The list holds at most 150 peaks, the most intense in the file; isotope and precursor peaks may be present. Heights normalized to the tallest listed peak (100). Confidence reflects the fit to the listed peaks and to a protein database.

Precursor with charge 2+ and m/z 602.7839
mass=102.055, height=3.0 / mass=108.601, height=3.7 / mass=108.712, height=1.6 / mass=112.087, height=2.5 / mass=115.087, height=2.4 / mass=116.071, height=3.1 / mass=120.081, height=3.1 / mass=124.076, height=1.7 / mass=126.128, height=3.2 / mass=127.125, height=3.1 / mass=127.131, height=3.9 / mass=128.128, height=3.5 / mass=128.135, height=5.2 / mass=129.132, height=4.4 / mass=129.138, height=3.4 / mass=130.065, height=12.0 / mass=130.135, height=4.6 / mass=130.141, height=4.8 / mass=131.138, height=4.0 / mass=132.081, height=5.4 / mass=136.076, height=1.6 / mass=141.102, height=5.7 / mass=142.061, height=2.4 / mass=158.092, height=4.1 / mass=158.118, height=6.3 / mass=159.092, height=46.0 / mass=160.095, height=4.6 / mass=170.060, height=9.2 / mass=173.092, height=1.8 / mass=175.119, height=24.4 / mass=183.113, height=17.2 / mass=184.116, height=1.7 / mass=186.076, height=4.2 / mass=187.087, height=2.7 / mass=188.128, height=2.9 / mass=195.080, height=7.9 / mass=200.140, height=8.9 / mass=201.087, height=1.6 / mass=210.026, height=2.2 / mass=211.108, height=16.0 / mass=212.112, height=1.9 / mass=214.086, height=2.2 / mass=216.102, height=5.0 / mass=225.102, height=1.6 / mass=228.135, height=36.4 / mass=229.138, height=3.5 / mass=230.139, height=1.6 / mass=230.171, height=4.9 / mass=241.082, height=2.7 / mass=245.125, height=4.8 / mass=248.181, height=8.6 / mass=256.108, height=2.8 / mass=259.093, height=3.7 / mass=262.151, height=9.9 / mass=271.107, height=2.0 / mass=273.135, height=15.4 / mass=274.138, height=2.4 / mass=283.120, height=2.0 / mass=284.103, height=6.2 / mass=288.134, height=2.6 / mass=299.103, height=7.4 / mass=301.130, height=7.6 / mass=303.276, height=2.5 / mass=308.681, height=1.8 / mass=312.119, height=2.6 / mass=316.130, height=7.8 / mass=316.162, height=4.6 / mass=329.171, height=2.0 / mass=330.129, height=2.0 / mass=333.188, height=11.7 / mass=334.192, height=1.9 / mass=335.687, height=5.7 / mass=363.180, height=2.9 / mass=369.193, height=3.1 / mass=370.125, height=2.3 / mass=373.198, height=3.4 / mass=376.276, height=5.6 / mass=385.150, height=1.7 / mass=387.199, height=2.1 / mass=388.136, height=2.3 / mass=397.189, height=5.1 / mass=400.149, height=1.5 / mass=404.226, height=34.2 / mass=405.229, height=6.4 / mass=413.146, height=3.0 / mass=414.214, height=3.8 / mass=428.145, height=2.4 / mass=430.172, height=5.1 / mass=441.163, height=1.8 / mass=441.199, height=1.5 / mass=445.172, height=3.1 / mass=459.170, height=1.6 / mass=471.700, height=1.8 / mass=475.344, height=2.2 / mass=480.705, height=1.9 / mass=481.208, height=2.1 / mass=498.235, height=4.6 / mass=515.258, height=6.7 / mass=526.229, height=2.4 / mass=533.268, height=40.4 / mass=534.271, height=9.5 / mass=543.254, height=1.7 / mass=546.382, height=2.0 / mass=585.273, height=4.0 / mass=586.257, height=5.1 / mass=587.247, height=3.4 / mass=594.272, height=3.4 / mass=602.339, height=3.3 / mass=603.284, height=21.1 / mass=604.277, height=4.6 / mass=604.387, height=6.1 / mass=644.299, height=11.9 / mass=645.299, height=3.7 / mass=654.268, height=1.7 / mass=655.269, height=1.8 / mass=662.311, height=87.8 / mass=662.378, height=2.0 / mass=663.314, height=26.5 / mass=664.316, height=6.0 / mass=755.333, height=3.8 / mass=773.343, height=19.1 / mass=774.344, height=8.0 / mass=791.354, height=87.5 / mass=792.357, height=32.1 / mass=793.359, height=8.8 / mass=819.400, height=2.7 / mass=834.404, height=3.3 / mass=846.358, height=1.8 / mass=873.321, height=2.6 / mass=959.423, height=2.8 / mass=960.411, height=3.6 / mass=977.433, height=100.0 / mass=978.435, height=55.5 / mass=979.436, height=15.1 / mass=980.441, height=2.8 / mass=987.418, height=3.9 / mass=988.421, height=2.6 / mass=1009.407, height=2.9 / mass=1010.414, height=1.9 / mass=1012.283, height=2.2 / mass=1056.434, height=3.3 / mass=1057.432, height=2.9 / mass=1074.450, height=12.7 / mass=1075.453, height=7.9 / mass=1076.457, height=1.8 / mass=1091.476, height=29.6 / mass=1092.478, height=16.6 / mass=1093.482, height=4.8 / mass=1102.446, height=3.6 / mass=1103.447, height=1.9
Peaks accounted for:
y1	175.119
y2	262.151
y3	333.188
y4	404.226
y5	533.268
y6	662.311
y7	791.354
y8	977.433
y9	1091.476
b2	228.135
b3	414.214
b4	543.254
y1-NH3	158.092
y2-NH3	245.125
y3-NH3	316.162
y4-NH3	387.199
y5-H2O	515.258
y6-H2O	644.299
y7-H2O	773.343
y8-H2O	959.423
y8-NH3	960.411
y8-NH3^2+	480.705
y9-NH3	1074.450
b2-NH3	211.108
b3-NH3	397.189
b4-NH3	526.229
b5-NH3	655.269
a2	200.140
precursor-NH3^2+	594.272
int EA-CO	173.092
int EA	201.087
int EE-H2O	241.082
int EE	259.093
int NW-CO	273.135
int WE-CO	288.134
int NW	301.130
int EEA-H2O	312.119
int WE	316.130
int EEA	330.129
int EEE-H2O	370.125
int EEE	388.136
int NWE	430.172
int WEE	445.172
int EEEA	459.170
immonium E	102.055
immonium R-NH3	112.087
immonium W	159.092
reporter ion	126.128
reporter ion	127.125
reporter ion	127.131
reporter ion	128.128
reporter ion	128.135
reporter ion	129.132
reporter ion	129.138
reporter ion	130.135
reporter ion	130.141
reporter ion	131.138
immonium W isotope	160.095
b2-NH3 isotope	212.112
b2 isotope	229.138
int NW-CO isotope	274.138
y3 isotope	334.192
y4 isotope	405.229
y8-NH3^2+ isotope	481.208
y5 isotope	534.271
y6-H2O isotope	645.299
y6 isotope	663.314
y6 2nd isotope	664.316
y7-H2O isotope	774.344
y7 isotope	792.357
y7 2nd isotope	793.359
y8 isotope	978.435
y8 2nd isotope	979.436
y8 3rd isotope	980.441
y9-NH3 isotope	1075.453
y9-NH3 2nd isotope	1076.457
y9 isotope	1092.478
y9 2nd isotope	1093.482
Possible identities:
- INWEEEAASR [0.99]
Modifications: none
Formula: C51H77N15O19
Mass error: +1.0 ppm
Matched intensity: 77%
Cleavages seen: 9 of 9
From protein: Apolipoprotein B-100 (Apob, E9Q414)
Residues: 4021-4030
Measured neutral mass: 1203.553 Da
Order not shown by the fragments: none

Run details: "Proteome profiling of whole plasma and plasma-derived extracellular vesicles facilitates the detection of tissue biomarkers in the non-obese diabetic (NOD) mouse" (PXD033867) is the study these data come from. Sample source (organism): Mus musculus. The sample: strain: NOD; fraction: HiRIEF fraction 01. Digestion was done with trypsin. These are HCD spectra acquired on Q Exactive HF.